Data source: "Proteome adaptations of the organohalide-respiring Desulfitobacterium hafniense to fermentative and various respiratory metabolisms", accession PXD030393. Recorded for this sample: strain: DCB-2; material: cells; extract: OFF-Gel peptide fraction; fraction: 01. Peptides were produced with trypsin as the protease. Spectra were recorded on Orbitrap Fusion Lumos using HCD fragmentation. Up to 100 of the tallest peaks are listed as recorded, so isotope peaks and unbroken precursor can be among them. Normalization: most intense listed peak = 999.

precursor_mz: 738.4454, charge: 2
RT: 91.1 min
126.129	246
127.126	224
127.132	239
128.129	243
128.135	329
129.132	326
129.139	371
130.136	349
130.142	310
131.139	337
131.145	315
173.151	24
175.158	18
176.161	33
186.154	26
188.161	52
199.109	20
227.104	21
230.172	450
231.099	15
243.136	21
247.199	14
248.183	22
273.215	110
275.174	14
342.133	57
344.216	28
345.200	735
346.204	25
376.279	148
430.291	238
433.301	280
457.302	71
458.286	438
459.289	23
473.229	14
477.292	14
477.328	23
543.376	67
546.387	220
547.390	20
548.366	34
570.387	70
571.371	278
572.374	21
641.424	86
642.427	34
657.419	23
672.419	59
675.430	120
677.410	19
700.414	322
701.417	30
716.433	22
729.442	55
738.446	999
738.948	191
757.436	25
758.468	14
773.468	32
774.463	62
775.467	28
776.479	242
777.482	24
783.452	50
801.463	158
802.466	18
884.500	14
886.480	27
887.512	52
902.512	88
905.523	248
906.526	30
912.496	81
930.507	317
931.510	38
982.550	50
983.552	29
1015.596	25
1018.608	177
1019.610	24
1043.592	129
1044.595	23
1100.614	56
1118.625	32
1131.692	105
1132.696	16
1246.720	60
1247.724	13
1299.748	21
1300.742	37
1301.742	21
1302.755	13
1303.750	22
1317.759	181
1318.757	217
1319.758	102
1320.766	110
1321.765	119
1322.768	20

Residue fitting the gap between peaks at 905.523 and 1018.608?
The match is leucine or isoleucine (L/I): gap 113.085, residue mass 113.084.

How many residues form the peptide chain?
It contains 9 residues.

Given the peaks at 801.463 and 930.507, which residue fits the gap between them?
That is a gap of 129.044, so it matches glutamate (E) (residue mass 129.043).

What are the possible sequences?
(+229.16)-DIIETELGK(+229.16) - 99%

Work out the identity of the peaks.
y1 376.279, y2 433.301, y3 546.387, y4 675.430, y5 776.479, y6 905.523, y7 1018.608, y8 1131.692, b1 345.200, b2 458.286, b3 571.371, b4 700.414, b5 801.463, b6 930.507, b7 1043.592, b8 1100.614, y4-H2O 657.419, y5-H2O 758.468, y6-H2O 887.512, b5-H2O 783.452, b6-H2O 912.496, a2 430.291, a3 543.376, a4 672.419, a5 773.468, a6 902.512, a7 1015.596, parent-H2O++ 729.442, parent++ 738.446, int. ET 231.099, int. IE 243.136, int. IETE 473.229, tag ion 230.172, reporter ion 126.129, reporter ion 127.126, reporter ion 127.132, reporter ion 128.129, reporter ion 128.135, reporter ion 129.132, reporter ion 129.139, reporter ion 130.136, reporter ion 130.142, reporter ion 131.139, reporter ion 131.145, b1 13C 346.204, b2 13C 459.289, y3 13C 547.390, b3 13C 572.374, b4 13C 701.417, parent++ 13C 738.948, y5 13C 777.482, b5 13C 802.466, y6 13C 906.526, b6 13C 931.510, y7 13C 1019.610, b7 13C 1044.595, y8 13C 1132.696

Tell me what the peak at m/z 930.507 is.
Identity of m/z 930.507: b6 - the first 6 residues (DIIETE), charge 1+.